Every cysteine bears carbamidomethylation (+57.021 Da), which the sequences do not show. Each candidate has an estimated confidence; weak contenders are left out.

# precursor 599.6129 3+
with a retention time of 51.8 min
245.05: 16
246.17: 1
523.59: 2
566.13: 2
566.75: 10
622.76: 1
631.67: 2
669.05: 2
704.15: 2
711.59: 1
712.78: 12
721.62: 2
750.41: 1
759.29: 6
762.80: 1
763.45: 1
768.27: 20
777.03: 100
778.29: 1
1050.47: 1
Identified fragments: y2 +PE at 245.05, b11++ at 631.67, b12++ +Y at 712.78, b13++ +Q at 777.03, b13-H2O++ or b13-NH3++ at 768.27
Candidates:
1. [+42.0106]-SSSKANQTRVCYQPE (prob. 60%)
Measured neutral mass: 1795.817 Da

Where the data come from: This sample is of Schizosaccharomyces pombe OY26 origin. Sample conditions: strain: oy26; material: whole cell lysate; extract: in-gel digest with GluC. The digesting enzyme was Glu-C. Acquisition: CID on LTQ Orbitrap Elite. MS2 resolution: low (0.5 m/z tolerance).